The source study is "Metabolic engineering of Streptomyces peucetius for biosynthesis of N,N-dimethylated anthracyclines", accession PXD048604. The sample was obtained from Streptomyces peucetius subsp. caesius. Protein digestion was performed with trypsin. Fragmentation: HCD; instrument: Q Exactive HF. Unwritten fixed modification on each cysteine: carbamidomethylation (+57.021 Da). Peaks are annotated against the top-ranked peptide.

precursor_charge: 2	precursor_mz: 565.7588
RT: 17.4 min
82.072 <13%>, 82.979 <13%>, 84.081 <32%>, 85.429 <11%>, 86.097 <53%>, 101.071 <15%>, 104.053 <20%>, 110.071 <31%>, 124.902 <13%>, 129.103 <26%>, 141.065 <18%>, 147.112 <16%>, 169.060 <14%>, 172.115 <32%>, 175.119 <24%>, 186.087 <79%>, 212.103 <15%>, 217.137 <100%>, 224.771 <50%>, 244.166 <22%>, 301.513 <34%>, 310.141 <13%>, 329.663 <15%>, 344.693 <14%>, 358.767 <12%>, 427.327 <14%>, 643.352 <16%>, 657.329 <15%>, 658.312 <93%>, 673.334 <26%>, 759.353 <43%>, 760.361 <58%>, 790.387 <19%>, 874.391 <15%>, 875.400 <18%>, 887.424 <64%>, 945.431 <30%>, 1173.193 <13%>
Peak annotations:
175.119,y1 +R
658.312,y6
329.663,y6++
759.353,y7 +T
874.391,y8 +D
945.431,y9 +A
186.087,b2 +AN
169.060,b2-NH3
Putative IDs: {"ANADTPEDAAR": "confident"}
Explained intensity: 28%
Bond coverage: 5 of 10
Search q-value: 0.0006
Order not fixed by the main ion series: A1-N2, P6-A10